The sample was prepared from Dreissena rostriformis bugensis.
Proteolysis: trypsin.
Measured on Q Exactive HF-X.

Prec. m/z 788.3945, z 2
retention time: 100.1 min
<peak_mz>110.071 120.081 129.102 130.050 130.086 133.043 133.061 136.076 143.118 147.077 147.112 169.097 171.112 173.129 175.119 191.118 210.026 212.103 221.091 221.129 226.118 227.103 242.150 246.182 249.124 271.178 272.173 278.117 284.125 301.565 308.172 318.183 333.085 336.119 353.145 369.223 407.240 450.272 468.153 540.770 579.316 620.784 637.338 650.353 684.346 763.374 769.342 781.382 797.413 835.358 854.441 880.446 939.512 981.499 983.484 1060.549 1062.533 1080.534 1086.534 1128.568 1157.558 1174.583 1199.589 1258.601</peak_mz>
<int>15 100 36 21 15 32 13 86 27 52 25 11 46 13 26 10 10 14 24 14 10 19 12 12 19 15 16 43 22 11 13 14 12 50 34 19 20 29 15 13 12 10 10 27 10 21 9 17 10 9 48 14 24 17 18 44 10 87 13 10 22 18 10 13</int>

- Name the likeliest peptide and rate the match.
  VAFTGSTEVGHLVMQ, probability 99%

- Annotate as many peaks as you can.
  H immonium: 110.071
F immonium: 120.081
y1-NH3: 130.050
a2: 143.118
y1: 147.077
b2: 171.112
y2: 278.117
internal-GHL: 308.172
b3: 318.183
internal-VGHL: 407.240
y6: 684.346
b11: 1086.534
y11: 1157.558
b12: 1199.589
y12: 1258.601